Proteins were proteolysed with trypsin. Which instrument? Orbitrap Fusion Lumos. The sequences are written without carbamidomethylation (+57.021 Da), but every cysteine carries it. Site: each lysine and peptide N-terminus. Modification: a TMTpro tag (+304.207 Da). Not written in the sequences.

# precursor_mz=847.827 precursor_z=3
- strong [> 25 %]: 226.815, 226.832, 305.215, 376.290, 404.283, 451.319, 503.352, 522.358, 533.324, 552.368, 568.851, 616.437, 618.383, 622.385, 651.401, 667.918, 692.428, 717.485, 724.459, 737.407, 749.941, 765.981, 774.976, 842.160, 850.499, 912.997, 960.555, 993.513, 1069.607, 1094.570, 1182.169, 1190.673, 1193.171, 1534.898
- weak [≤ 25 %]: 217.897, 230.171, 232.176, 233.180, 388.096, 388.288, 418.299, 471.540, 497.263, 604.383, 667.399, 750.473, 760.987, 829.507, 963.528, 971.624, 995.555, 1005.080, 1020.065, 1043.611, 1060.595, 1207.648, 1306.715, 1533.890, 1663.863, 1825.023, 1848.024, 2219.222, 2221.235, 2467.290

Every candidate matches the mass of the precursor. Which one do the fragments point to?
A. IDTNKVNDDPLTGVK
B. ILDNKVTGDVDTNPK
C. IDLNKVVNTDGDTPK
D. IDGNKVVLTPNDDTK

Option D. How many b and y ions match? 4 for A, 2 for B, 4 for C and 17 for D.

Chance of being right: 99%
Fragment annotation:
305.215  cleaved tag
418.299  b1
451.319  y1
497.263  y6(2+)
533.324  b2
552.368  y2
568.851  b5(2+)
618.383  b6(2+)
667.399  y3
667.918  b7(2+)
724.459  b8(2+)
765.981  b9-H2O(2+)
774.976  b9(2+)
842.160  precursor-NH3(3+)
993.513  y6
995.555  b13(2+)
1005.080  y13(2+)
1094.570  y7
1207.648  y8
1306.715  y9